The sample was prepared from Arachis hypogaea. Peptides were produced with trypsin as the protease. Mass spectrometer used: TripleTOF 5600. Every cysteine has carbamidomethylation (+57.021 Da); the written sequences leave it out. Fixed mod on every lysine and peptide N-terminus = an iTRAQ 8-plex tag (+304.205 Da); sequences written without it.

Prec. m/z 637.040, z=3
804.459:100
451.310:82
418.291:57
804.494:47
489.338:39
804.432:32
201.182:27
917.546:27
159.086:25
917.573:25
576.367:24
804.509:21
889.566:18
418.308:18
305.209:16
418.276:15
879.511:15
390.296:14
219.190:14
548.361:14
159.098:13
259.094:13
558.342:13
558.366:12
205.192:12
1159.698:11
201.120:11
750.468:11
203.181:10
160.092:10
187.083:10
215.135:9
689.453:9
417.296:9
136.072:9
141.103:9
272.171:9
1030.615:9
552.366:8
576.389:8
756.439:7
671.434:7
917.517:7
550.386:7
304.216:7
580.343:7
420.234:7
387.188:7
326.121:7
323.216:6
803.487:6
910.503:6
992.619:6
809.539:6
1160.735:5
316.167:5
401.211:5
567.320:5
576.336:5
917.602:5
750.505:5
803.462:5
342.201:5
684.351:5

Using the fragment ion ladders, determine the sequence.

Neutral mass 1908.098 Da (precursor m/z 637.040, 3+).

y ladder (C-terminus first), start = water + proton (19.018):
y1 451.310: +432.292 = K(+304.21)
y3 750.468: +299.158 = tentatively L/I + W, order unknown
y4 879.511: +129.043 = E
From the last y ion up to MH+: 1029.59 = a gap that this step does not resolve

b ladder, starting at 1.007 for a proton, read from the N-terminus:
b1 418.291: +417.284 = L/I with the terminal +304.21
b2 489.338: +71.047 = A
b3 576.367: +87.029 = S
b4 689.453: +113.086 = L/I
b5 804.494: +115.041 = D
b6 917.573: +113.079 = L/I
b8 1159.698: +242.125 = tentatively E + L/I, order unknown
Remaining mass between the last b ion and MH+ - H2O: 731.40 = a gap that this step does not resolve

Between the cleavages of b 917.573 and y 879.511, by the precursor mass: 113.03 = L/I

Reading, N- to C-terminus: LASLDLLE[299.158 Da]K (unresolved stretches are given as masses). L = Leu or Ile.

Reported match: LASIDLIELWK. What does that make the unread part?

- LW: calculated 299.163, observed 299.158
Calculated mass 1908.155 Da; observed 1908.098 Da.

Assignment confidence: 0.99
Peak identities: 451.310 y1, 418.291 b1, 804.494 b5, 489.338 b2, 917.573 b6, 576.367 b3, 889.566 a6, 305.209 whole tag, 879.511 y4, 390.296 a1, 548.361 a3, 558.366 b3-H2O, 1159.698 b8, 750.468 y3, 689.453 b4, 1030.615 b7, 671.434 b4-H2O, 387.188 internal ASID, 992.619 y5, 342.201 internal IDL